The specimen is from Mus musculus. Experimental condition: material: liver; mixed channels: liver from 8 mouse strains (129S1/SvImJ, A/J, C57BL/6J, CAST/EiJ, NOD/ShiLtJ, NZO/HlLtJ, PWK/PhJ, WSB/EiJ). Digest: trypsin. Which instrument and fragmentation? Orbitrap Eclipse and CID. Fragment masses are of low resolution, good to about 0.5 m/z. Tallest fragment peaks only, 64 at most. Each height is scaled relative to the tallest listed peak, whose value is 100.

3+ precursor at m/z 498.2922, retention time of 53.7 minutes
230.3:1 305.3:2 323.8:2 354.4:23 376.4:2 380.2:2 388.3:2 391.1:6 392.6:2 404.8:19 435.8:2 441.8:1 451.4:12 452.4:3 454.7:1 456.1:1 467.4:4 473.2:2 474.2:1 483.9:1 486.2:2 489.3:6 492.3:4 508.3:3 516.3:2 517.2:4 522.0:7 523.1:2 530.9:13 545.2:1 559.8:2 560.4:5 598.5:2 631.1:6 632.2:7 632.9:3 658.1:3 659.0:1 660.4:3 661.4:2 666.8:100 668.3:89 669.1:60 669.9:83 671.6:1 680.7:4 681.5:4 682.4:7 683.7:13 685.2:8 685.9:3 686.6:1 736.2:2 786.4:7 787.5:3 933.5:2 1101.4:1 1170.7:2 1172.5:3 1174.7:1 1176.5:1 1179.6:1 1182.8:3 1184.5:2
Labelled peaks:
ion	m/z
b5++	404.8
y1	451.4
y1 M+1	452.4
y5++	467.4
b6++	486.2
b2	489.3
b3	560.4
y3-NH3	668.3
y3	685.2
Candidate sequences:
  (tmtpro)-ALAPEYAK(tmtpro) plus a sodium ion in place of a proton (+21.982 Da), site not determined - 0.90
Observed mass: 1491.855 Da